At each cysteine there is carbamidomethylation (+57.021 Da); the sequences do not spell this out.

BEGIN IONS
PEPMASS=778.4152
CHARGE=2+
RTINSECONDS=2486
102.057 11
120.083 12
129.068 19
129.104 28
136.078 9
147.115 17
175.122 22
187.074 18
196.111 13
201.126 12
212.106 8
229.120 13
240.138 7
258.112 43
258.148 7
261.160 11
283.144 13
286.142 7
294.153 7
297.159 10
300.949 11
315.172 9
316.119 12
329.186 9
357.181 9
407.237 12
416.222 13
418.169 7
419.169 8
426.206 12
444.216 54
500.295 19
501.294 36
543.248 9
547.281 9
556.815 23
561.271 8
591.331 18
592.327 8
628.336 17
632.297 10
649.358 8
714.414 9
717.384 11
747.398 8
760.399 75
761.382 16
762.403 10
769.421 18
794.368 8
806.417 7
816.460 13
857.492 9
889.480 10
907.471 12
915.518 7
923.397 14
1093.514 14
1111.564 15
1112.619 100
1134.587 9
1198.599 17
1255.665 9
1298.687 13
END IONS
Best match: T[Formyl]KGEPGTGNIVEAVR
Confidence: speculative
Not ruled out: [Formyl]-TKGEPGTGNIVEAVR [speculative]
Labelled peaks, assuming the first:
102.057  a1+
175.122  y1+
240.138  b2-H2O+
258.148  b2+
297.159  b3-H2O+
315.172  b3+
416.222  a4+
426.206  b4-H2O+
444.216  b4+
556.815  y11++
857.492  y8+
1112.619  y11+
1298.687  y13+

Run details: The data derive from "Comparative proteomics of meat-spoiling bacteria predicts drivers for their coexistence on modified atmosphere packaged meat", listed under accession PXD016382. The sample: material: bacterial cells; medium: meat simulation medium; time: exponential growth phase. Protease used: trypsin. Instrument = Q Exactive HF-X; fragmentation = HCD.